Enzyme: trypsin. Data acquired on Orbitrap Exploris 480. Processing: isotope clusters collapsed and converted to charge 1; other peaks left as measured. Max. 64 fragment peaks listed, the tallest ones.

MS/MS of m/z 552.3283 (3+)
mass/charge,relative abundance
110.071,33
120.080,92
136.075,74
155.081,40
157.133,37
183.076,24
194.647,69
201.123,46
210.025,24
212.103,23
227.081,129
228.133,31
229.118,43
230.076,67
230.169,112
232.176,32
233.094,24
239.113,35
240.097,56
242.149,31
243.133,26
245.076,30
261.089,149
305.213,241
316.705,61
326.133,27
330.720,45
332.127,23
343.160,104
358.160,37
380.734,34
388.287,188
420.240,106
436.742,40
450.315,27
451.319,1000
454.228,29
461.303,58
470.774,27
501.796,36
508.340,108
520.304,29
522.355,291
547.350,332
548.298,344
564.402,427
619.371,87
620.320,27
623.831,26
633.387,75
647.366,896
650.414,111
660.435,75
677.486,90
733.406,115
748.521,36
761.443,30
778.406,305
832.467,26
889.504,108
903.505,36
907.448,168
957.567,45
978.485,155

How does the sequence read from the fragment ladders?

The precursor sits at m/z 552.3283 with charge 3+, so the neutral mass is 1653.963 Da.

Take water plus a proton (19.018) as the start and read the y series from the C-terminus:
y1 451.319: +432.301 = K(+304.21)
y2 564.402: +113.083 = L/I
y3 677.486: +113.084 = L/I
y4 748.521: +71.035 = A
Final y -> MH+: 906.45 = an open gap

Here is the b series, read from the N-terminus and starting from a proton (1.007):
b1 420.240: +419.233 = D with the terminal +304.21
b2 548.298: +128.058 = Q
b3 647.366: +99.068 = V
b4 778.406: +131.040 = M
b5 907.448: +129.042 = E
b6 978.485: +71.037 = A
Last b -> MH+ - H2O (whole peptide): 658.47 = an open gap

For the matched peptide, [TMTpro]-DQVMEALLK[TMTpro], the calculated mass is 1653.962 Da. Note that the steps do not separate L from I.

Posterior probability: 0.99
Fragment annotation: 451.32: y1 +K[TMTpro]; 564.40: y2 +L; 677.49: y3 +L; 748.52: y4 +A; 420.24: b1 +[TMTpro]-D; 548.30: b2 +Q; 647.37: b3 +V; 778.41: b4 +M; 907.45: b5 +E; 978.49: b6 +A; 520.30: a2; 619.37: a3; 228.13: QV internal; 233.09: ME-CO internal; 261.09: ME internal; 332.13: MEA internal; 305.21: intact tag